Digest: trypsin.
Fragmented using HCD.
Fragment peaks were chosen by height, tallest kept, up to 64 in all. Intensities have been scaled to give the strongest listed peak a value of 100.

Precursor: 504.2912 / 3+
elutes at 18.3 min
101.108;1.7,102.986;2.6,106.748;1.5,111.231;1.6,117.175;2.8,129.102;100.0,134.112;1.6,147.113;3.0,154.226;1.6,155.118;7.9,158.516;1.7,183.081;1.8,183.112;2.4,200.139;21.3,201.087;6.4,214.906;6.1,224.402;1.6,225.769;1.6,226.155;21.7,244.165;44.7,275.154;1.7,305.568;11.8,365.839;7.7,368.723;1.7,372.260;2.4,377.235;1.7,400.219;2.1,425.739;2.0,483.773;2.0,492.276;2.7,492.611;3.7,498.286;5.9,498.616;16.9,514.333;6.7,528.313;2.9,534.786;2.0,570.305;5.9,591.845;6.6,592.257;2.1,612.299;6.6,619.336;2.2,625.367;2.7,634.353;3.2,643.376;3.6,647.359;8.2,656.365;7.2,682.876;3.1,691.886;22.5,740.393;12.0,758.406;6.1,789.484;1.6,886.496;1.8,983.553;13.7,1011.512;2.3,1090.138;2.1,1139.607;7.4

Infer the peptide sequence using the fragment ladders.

In neutral form, the 3+ precursor at m/z 504.2912 has a mass of 1509.852 Da.

y series, reading in from the C-terminus, initial value water plus a proton (19.018):
y1 147.113: +128.095 = K
y2 244.165: +97.052 = P
y3 372.260: +128.095 = K
y5 514.333: +142.073 = a gap consistent with A + A
y6 643.376: +129.043 = E
y7 758.406: +115.030 = D
y8 886.496: +128.090 = K
y9 983.553: +97.057 = P
From the final y ion to the full peptide (MH+): 527.31 = an open gap

Here is the b series, read from the N-terminus and starting from a proton (1.007):
b2 200.139: +199.132 = a gap (could be A + K, in either order)
b4 400.219: +200.080 = a gap (could be A + E, in either order)
b5 528.313: +128.094 = K
b6 625.367: +97.054 = P
b 1139.607: +514.240 = an open gap
Spacing between the final b ion and MH+ minus water: 353.24 = an open gap

Together the steps give <gap 199.132><gap 200.080>KPKDE<gap 142.073>KPK, with each open stretch written as its mass.

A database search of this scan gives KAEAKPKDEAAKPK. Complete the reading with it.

- KA: calculated 199.132, observed 199.132
- EA: calculated 200.080, observed 200.080
- AA: calculated 142.074, observed 142.073
Total: 1509.851 Da calculated, 1509.852 Da from the precursor.

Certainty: almost certain
Explained peaks:
m/z 101.108: a1
m/z 129.102: y1-H2O
m/z 147.113: y1
m/z 183.112: b2-NH3
m/z 200.139: b2
m/z 201.087: int(AE)
m/z 226.155: y2-H2O
m/z 244.165: y2
m/z 368.723: b7-NH3(2+)
m/z 372.260: y3
m/z 377.235: b7(2+)
m/z 400.219: b4
m/z 425.739: b8-H2O(2+)
m/z 492.276: y9(2+)
m/z 498.286: prec-H2O(3+)
m/z 498.616: prec-NH3(3+)
m/z 514.333: y5
m/z 528.313: b5
m/z 534.786: b10(2+)
m/z 570.305: b11(2+)
m/z 591.845: y11(2+)
m/z 612.299: int(PKDEAA)
m/z 625.367: b6
m/z 634.353: b12(2+)
m/z 643.376: y6
m/z 647.359: y12-H2O(2+)
m/z 656.365: y12(2+)
m/z 682.876: b13(2+)
m/z 691.886: y13(2+)
m/z 740.393: y7-H2O
m/z 758.406: y7
m/z 886.496: y8
m/z 983.553: y9
m/z 1139.607: b11